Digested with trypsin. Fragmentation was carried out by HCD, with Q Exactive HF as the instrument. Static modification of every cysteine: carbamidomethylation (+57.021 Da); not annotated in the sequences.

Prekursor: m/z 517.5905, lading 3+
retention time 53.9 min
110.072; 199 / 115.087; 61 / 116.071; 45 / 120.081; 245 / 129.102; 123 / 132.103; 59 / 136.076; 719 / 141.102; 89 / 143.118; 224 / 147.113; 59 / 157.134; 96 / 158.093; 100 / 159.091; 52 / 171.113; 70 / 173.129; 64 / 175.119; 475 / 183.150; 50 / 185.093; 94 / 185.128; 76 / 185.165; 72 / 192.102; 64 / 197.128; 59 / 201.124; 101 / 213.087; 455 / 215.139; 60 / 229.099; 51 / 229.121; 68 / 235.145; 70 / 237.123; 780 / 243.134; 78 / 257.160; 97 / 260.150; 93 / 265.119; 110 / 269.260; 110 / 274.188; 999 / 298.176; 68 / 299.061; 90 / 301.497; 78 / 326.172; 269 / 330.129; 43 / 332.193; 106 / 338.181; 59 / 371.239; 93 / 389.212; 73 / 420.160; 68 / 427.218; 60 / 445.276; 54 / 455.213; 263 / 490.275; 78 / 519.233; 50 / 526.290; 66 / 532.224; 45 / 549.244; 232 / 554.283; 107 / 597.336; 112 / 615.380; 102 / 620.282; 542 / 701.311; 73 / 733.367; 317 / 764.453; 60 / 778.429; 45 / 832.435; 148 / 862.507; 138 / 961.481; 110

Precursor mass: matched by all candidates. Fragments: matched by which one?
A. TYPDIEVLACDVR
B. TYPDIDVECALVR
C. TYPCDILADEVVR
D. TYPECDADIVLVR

The answer is A. Matched b and y ion counts: 9 for A, 4 for B, 3 for C and 3 for D.

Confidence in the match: 99%
Identified fragments: 175.119 y1, 274.188 y2, 389.212 y3, 549.244 y4, 620.282 y5, 733.367 y6, 832.435 y7, 961.481 y8, 265.119 b2, 158.093 y1-17, 257.160 y2-17, 532.224 y4-17, 701.311 b6-18, 237.123 a2, 157.134 internal LA-28, 185.093 internal PD-28, 185.128 internal LA, 201.124 internal DI-28, 213.087 internal PD, 215.139 internal IE-28, 229.121 internal DI, 243.134 internal IE, 326.172 internal PDI, 455.213 internal PDIE, 554.283 internal PDIEV, 136.076 imm. Y